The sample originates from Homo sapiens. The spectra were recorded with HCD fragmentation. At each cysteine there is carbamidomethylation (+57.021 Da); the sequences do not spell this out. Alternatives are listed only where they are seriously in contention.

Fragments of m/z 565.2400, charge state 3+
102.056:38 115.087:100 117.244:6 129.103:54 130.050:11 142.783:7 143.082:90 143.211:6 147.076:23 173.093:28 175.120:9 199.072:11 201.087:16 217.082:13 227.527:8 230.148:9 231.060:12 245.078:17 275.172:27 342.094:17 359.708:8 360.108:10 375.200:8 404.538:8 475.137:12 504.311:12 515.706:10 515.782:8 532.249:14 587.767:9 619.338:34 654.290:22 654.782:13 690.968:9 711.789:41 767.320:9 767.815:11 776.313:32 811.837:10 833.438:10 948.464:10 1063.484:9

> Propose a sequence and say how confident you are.
AAEDDEDDDVDTKKQ (99%)

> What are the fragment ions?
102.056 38 imm E
115.087 100 a2
117.244 6 none
129.103 54 none
130.050 11 y1-NH3
142.783 7 none
143.082 90 b2
143.211 6 none
147.076 23 y1
173.093 28 int. AE-CO
175.120 9 none
199.072 11 int. DT-H2O
201.087 16 int. AE
217.082 13 int. DT
227.527 8 none
230.148 9 int. TK
231.060 12 int. DD
245.078 17 int. ED
275.172 27 y2
342.094 17 none
359.708 8 y6^2
360.108 10 none
375.200 8 none
404.538 8 none
475.137 12 none
504.311 12 y4
515.706 10 none
515.782 8 none
532.249 14 y9^2
587.767 9 y10-H2O^2
619.338 34 y5
654.290 22 y11^2
654.782 13 none
690.968 9 none
711.789 41 y12^2
767.320 9 y13-H2O^2
767.815 11 y13-NH3^2
776.313 32 y13^2
811.837 10 y14^2
833.438 10 y7
948.464 10 y8
1063.484 9 y9